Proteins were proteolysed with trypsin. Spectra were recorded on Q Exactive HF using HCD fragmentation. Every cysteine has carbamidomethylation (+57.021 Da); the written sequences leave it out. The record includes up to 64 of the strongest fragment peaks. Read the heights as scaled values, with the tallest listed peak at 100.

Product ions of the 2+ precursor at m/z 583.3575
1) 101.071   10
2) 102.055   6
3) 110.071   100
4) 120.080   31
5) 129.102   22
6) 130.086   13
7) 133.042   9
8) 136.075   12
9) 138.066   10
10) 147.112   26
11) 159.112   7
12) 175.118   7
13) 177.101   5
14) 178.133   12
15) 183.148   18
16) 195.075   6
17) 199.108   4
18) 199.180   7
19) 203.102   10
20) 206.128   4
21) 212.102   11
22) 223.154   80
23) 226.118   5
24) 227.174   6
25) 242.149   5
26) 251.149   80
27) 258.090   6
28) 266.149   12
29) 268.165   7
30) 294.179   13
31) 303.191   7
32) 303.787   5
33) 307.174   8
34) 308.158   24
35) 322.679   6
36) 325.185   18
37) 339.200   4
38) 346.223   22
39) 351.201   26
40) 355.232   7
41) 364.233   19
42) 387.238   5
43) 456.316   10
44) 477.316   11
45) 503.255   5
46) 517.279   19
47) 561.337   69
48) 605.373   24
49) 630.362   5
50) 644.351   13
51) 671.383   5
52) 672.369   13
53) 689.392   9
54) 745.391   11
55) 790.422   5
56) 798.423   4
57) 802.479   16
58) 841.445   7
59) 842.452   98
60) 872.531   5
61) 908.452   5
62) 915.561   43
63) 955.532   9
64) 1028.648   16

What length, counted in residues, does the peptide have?
10 residues long.

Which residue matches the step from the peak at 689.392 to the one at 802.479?
A difference of 113.087 is observed; it matches leucine or isoleucine (L/I), residue mass 113.084.

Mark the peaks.
  110.071 immonium H
  251.149 b(2)
  223.154 a(2)
  561.337 y(5)
  915.561 y(8)
  120.080 immonium F
  147.112 y(1)
  351.201 y(3)
  605.373 b(5)
  346.223 b(3)-H2O
  129.102 y(1)-H2O
  364.233 b(3)
  802.479 y(7)
  1028.648 y(9)
  130.086 y(1)-NH3
  672.369 y(6)-NH3
  294.179 y(2)
  477.316 b(4)
  101.071 immonium Q
  689.392 y(6)
  303.191 b(5) 2+
  355.232 int IIQ
  199.180 int LI-CO
  268.165 int PIG
  227.174 int LI
  226.118 int QP
  872.531 b(8)
  242.149 int IQ
  339.200 int IQP

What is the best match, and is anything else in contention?
HLIIQPIGFK (confident, 99%)
Likely also present: NPLPTPQMLR (2+), giving y(1) 175.118, b(2) 212.102, b(3) 325.185, y(5) 644.351, y(7) 842.452, y(8) 955.532